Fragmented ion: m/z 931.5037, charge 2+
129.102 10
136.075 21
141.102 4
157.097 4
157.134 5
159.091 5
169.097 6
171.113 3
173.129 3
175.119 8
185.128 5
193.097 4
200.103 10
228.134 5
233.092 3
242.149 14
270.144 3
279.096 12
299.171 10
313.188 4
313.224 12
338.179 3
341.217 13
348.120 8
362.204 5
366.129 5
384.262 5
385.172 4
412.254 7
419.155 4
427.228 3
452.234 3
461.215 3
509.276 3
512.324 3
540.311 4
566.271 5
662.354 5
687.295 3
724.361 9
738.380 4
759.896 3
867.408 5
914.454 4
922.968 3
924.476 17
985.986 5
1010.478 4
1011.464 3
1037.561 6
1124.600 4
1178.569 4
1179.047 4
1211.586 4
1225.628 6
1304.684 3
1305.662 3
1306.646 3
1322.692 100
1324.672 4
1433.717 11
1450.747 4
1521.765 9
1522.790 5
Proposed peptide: AIGVAQPTSISINTFGTGK
Est. probability: 0.99
Elemental formula: C82H136N22O27
Share of listed intensity explained: 60%
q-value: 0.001
Neutral mass: 1860.993 Da
Residues whose order the peaks leave open: A1-I2, S11-I12, N13-T14, G16-K19
Assigned peaks:
| m/z | ion |
|---|---|
| 129.102 | y1-H2O |
| 157.097 | GV internal |
| 157.134 | a2 |
| 171.113 | IG internal |
| 185.128 | b2 |
| 200.103 | AQ internal |
| 228.134 | IN internal |
| 242.149 | b3 |
| 299.171 | VAQ internal |
| 313.224 | a4 |
| 341.217 | b4 |
| 362.204 | y4 |
| 384.262 | a5 |
| 412.254 | b5 |
| 509.276 | y5 |
| 540.311 | b6 |
| 724.361 | y7 |
| 924.476 | y9 |
| 1037.561 | y10 |
| 1124.600 | y11 |
| 1225.628 | y12 |
| 1304.684 | y13-H2O |
| 1305.662 | y13-NH3 |
| 1322.692 | y13 |
| 1433.717 | y14-NH3 |
| 1450.747 | y14 |

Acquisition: Organism of origin: Pseudomonas aeruginosa BWHPSA046. The sample: strain: PAO1; material: total cell lysate; extract: streptavidin enrichment of desthiobiotin-clicked proteins. Digest: trypsin. Data acquired on Q Exactive Plus. Fragment m/z values are singly charged equivalents where a charge could be assigned, and as recorded otherwise.